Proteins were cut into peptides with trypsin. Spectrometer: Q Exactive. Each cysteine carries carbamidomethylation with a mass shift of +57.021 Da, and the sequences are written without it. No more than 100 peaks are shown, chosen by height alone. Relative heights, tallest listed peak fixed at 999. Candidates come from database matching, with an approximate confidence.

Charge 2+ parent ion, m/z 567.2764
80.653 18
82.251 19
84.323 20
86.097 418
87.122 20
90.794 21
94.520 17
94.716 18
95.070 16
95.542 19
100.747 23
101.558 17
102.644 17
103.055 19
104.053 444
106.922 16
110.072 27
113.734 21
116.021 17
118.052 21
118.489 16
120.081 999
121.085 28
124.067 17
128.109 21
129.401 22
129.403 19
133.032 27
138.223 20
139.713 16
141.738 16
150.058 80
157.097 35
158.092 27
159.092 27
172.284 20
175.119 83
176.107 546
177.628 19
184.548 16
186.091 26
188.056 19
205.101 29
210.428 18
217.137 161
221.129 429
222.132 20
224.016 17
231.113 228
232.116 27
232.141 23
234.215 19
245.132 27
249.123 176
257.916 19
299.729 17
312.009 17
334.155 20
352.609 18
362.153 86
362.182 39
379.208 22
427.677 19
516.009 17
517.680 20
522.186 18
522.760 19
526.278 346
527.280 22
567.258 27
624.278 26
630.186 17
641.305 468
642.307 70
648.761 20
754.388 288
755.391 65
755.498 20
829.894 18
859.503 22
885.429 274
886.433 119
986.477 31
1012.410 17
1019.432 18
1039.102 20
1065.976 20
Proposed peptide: FTMIDFFGR
Match confidence: 99%
PTMs: none
Elemental formula: C54H76N12O13S
Matched intensity: 74%
Cleavages seen: 8 of 8
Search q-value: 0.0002
Precursor neutral mass: 1132.538 Da
Order not fixed by the main ion series: none
Peak labels:
y1 175.12
y2 232.14
y3 379.21
y4 526.28
y5 641.31
y6 754.39
y7 885.43
y8 986.48
b2 249.12
y1-NH3 158.09
y3-NH3 362.18
y5-NH3 624.28
b2-H2O 231.11
b3-H2O 362.15
a2 221.13
int(MI-CO) 217.14
int(MI) 245.13
imm L/I 86.10
imm M 104.05
imm F 120.08
imm F isotope 121.09
a2 isotope 222.13
b2-H2O isotope 232.12
y4 isotope 527.28
y5 isotope 642.31
y6 isotope 755.39
y7 isotope 886.43